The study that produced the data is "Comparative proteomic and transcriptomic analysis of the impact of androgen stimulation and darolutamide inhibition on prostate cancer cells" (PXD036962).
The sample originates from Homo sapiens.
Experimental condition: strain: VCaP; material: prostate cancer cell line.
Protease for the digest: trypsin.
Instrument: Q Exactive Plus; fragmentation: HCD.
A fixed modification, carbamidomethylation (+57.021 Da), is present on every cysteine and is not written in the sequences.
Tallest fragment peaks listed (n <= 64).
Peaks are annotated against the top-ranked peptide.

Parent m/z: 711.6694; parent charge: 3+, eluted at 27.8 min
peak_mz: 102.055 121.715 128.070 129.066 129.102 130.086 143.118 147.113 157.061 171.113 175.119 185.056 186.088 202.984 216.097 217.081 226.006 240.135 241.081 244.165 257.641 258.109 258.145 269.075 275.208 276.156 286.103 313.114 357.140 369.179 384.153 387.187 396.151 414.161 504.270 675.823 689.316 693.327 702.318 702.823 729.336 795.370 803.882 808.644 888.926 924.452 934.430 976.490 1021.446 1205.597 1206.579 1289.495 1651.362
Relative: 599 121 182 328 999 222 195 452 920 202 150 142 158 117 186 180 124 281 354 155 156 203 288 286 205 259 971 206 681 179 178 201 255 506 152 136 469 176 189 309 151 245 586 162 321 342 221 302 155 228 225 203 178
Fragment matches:
147.113: y1+
275.208: y2+
976.490: y8+
1205.597: y11+
803.882: y15++
888.926: y17++
924.452: y18++
157.061: b1+
286.103: b2+
357.140: b3+
414.161: b4+
129.102: y1-H2O+
130.086: y1-NH3+
795.370: y15-NH3++
269.075: b2-NH3+
396.151: b4-H2O+
129.066: a1+
258.109: a2+
143.118: int. GI-CO
171.113: int. GI
186.088: int. GQ
217.081: int. SE
240.135: int. EK-H2O
258.145: int. EK
369.179: int. EEK-H2O
387.187: int. EEK
102.055: Imm-E
Top candidate: (+27.99)-QEAGISEGQGTAGEEEEKKK
Probability: 40%
Could also be: none
Neutral mass: 2131.986 Da